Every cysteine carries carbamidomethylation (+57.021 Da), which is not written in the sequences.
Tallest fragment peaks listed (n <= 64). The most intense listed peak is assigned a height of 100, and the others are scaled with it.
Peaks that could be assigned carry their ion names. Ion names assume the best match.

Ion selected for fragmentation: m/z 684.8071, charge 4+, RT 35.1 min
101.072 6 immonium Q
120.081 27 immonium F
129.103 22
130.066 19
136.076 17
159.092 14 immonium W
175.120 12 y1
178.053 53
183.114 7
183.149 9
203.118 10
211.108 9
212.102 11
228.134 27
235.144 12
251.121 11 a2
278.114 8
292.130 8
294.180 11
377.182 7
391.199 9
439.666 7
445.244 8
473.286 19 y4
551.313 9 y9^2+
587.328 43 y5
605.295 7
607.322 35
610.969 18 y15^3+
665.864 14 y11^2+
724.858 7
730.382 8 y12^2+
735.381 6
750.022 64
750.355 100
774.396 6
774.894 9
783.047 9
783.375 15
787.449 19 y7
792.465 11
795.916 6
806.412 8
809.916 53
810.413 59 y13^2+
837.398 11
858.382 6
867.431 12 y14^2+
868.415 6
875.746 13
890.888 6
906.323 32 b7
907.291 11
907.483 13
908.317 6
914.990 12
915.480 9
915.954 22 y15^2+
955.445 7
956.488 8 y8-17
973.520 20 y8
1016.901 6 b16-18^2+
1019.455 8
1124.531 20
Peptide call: FMNHSCEPNCETQKWTVNGQLR, probability 99%
Modifications: only the fixed ones
Formula: C114H174N36O37S3
Precursor mass error: -0.4 ppm
Share of listed intensity explained: 33%
Backbone bonds with an ion: 11 of 21
From protein: Histone-lysine N-methyltransferase SETD2 (SETD2, Q9BYW2)
Protein positions: 1626-1647
Protein's organism: Homo sapiens
Precursor neutral mass: 2735.199 Da
Stretches of unproven order: F1-E7, T12-Q13, T16-V17, G19-L21

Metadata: The biological source of the sample is Homo sapiens. Conditions of this sample: strain: HEK293T; medium: DMEM with 10% fetal calf serum and 2 mM glutamine; method: Q Exactive, HCD, label-free. Proteins were proteolysed with trypsin. Fragmentation | HCD.